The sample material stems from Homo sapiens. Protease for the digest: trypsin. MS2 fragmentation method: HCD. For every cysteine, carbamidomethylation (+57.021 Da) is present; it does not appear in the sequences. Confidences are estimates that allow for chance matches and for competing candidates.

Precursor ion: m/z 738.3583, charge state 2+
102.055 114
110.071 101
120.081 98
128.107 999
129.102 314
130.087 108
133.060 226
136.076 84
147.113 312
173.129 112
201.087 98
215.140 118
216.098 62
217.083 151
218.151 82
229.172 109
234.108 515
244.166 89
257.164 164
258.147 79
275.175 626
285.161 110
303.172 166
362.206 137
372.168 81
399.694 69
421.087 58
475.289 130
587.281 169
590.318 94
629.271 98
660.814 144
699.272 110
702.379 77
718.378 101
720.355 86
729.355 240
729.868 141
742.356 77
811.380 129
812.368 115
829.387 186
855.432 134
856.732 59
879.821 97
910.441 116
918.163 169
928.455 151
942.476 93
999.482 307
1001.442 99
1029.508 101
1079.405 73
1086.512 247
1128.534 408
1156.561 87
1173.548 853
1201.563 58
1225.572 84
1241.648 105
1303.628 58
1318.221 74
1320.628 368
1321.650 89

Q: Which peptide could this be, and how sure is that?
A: (ac)-IFSGSSHQDLSQK, probability 99%

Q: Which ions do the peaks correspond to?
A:
147.113	y1+
275.175	y2+
362.206	y3+
475.289	y4+
590.318	y5+
718.378	y6+
855.432	y7+
942.476	y8+
1029.508	y9+
1086.512	y10+
1173.548	y11+
587.281	y11++
1320.628	y12+
660.814	y12++
303.172	b2+
1001.442	b9+
1201.563	b11+
129.102	y1-H2O+
130.087	y1-NH3+
257.164	y2-H2O+
258.147	y2-NH3+
285.161	b2-H2O+
128.107	a1+
729.355	precursor-H2O++
216.098	internal SQ
110.071	H immonium
120.081	F immonium

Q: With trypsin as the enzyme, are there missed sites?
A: No, none.

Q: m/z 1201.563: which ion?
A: Peak m/z 1201.563 -> b11+: the first 11 residues (IFSGSSHQDLS), charge 1+.

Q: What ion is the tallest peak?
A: It is a1+ at m/z 128.107: the first residue (I), charge 1+, minus CO.

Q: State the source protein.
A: Ribose-phosphate pyrophosphokinase 1 (PRPS1, P60891), residues 6 to 18; it is shared, with other genes numbering 1.